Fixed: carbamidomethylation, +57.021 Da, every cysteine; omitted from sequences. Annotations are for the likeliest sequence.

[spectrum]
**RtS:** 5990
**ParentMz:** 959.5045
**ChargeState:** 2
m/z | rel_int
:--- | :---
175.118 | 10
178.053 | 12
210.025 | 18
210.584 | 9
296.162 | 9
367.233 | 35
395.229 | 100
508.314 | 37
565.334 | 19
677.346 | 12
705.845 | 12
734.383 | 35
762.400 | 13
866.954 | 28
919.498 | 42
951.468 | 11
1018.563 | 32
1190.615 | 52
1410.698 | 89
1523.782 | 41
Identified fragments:
175.12 y1+
296.16 b3+
367.23 a4+
395.23 b4+
508.31 b5+
565.33 b6+
705.85 y14++
734.38 y7+
762.40 y15++
919.50 y9+
1018.56 y10+
1190.62 y12+
1410.70 y14+
1523.78 y15+
Ranking:
* (-17.03)-QALVIGYGDVGKGSSQSLR (99%)
Elemental formula: C83H136N24O28
Theoretical neutral mass: 1916.9956 Da
Precursor error: -0.6 ppm
Intensity explained: 85%
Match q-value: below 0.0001
Protein's organism: Pseudomonas aeruginosa
Precursor neutral mass: 1916.994 Da
Residues the ladder does not order: Q1-L3, G8-D9, G11-K12, G13-L18

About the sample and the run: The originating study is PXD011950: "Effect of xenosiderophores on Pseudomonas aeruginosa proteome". In terms of species, the sample is from Pseudomonas aeruginosa PAO1. Enzyme used for proteolysis: trypsin. The experiment used Q Exactive as its mass spectrometer.